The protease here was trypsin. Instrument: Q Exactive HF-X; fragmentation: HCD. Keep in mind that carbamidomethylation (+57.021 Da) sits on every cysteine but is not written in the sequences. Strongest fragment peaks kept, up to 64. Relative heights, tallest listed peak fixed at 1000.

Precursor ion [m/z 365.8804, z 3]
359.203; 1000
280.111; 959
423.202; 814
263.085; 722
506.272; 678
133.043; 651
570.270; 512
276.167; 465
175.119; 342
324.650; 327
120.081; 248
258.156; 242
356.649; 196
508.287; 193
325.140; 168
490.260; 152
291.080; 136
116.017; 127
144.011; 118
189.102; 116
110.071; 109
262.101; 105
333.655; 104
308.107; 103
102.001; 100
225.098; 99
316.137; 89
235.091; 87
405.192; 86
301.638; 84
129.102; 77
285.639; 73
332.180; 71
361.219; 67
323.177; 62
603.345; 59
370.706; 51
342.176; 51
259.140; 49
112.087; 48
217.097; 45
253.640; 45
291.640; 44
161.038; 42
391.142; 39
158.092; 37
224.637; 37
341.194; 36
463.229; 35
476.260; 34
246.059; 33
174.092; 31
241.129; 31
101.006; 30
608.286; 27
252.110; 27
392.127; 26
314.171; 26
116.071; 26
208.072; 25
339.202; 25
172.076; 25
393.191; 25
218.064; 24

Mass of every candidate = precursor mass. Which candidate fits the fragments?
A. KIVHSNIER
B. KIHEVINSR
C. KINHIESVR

Option C: KINHIESVR.

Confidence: secure
Peak identities: immonium H = 110.071; immonium R-NH3 = 112.087; y1-NH3 = 158.092; y1 = 175.119; b3-NH3 = 339.202; b6-H2O^2+ = 359.203; y3 = 361.219; y6^2+ = 370.706; b4-NH3 = 476.260; y4 = 490.260; y5 = 603.345